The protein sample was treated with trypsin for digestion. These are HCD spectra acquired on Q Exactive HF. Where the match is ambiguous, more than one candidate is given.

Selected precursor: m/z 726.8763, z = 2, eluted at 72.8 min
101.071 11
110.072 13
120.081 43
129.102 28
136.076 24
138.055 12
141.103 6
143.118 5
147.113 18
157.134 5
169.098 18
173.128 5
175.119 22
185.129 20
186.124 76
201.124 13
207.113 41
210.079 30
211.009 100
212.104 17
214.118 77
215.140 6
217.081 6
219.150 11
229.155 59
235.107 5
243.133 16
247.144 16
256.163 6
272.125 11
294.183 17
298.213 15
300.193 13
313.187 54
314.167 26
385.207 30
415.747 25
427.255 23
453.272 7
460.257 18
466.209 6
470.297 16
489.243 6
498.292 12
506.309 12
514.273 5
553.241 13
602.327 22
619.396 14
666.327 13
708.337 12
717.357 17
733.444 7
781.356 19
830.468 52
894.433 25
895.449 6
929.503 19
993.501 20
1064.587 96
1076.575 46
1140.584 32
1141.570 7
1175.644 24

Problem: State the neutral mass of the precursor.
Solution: 1451.738 Da, from (m/z − 1.00728) × 2.

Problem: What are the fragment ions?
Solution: y1 +R = 175.119, y4 +GSM(ox) = 466.209, y5 +S = 553.241, y6 +I = 666.327, y7 +D = 781.356, y8 +I = 894.433, y9 +V = 993.501, y10 +F = 1140.584, b2 +NV = 214.118, b3 +V = 313.187, b4 +F = 460.257, y5-CH4SO = 489.243, y6-CH4SO = 602.327, y7-CH4SO = 717.357, y9-CH4SO = 929.503, y10-CH4SO = 1076.575, y11-CH4SO = 1175.644, a2 = 186.124, Imm-F = 120.081

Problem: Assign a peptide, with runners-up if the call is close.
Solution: NVVFVIDISGSM(ox)R 99%

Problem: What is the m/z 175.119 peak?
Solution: m/z 175.119 is identified as y1, representing the last residue (R), charge 1+.

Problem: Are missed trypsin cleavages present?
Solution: None present.

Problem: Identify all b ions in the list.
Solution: b2, b3 and b4.

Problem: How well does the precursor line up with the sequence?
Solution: Compared with the calculated m/z (726.8794), the error amounts to -4.3 ppm.